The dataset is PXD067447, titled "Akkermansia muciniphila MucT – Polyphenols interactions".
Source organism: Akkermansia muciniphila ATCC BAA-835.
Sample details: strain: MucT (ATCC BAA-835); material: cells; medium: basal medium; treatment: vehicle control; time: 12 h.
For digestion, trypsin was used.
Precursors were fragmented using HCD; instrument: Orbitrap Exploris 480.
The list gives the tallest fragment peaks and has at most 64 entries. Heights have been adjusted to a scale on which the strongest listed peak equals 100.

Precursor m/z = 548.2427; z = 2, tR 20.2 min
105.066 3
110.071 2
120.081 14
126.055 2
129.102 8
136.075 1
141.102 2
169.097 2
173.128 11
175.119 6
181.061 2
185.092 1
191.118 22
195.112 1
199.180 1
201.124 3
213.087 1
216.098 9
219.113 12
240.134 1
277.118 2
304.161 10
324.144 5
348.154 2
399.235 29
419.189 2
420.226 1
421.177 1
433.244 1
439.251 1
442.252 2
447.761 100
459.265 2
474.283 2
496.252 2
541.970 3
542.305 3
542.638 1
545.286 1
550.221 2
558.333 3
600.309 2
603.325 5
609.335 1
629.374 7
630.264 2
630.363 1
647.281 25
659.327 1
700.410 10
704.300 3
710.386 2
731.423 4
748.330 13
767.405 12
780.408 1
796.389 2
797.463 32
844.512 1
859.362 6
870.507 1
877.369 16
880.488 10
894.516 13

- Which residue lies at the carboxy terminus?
  It is arginine (R).

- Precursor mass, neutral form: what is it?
  Taking the proton mass 1.00728 off the m/z and then multiplying by 2 gives 1094.471 Da.

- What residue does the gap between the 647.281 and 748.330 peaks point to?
  The residue matching the gap of 101.049 is threonine (T), residue mass 101.048.

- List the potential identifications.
  AFETPMDER (high, 99%)

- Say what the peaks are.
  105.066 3 n/a
110.071 2 n/a
120.081 14 immonium F
126.055 2 n/a
129.102 8 n/a
136.075 1 n/a
141.102 2 n/a
169.097 2 n/a
173.128 11 n/a
175.119 6 y1
181.061 2 n/a
185.092 1 n/a
191.118 22 a2
195.112 1 n/a
199.180 1 n/a
201.124 3 n/a
213.087 1 n/a
216.098 9 n/a
219.113 12 b2
240.134 1 n/a
277.118 2 n/a
304.161 10 y2
324.144 5 y5^2+
348.154 2 b3
399.235 29 n/a
419.189 2 y3
420.226 1 n/a
421.177 1 n/a
433.244 1 n/a
439.251 1 n/a
442.252 2 n/a
447.761 100 n/a
459.265 2 n/a
474.283 2 n/a
496.252 2 n/a
541.970 3 n/a
542.305 3 n/a
542.638 1 n/a
545.286 1 n/a
550.221 2 n/a
558.333 3 n/a
600.309 2 n/a
603.325 5 n/a
609.335 1 n/a
629.374 7 n/a
630.264 2 n/a
630.363 1 n/a
647.281 25 y5
659.327 1 n/a
700.410 10 n/a
704.300 3 n/a
710.386 2 n/a
731.423 4 n/a
748.330 13 y6
767.405 12 n/a
780.408 1 n/a
796.389 2 n/a
797.463 32 n/a
844.512 1 n/a
859.362 6 y7-H2O
870.507 1 n/a
877.369 16 y7
880.488 10 n/a
894.516 13 n/a
Another precursor seems to contribute: SLPPAAVNGIR, 2+, precursor 547.82. Ions: b2 201.124, y4 459.265, y5 558.333, y6 629.374, y7 700.410, y8 797.463, y9 894.516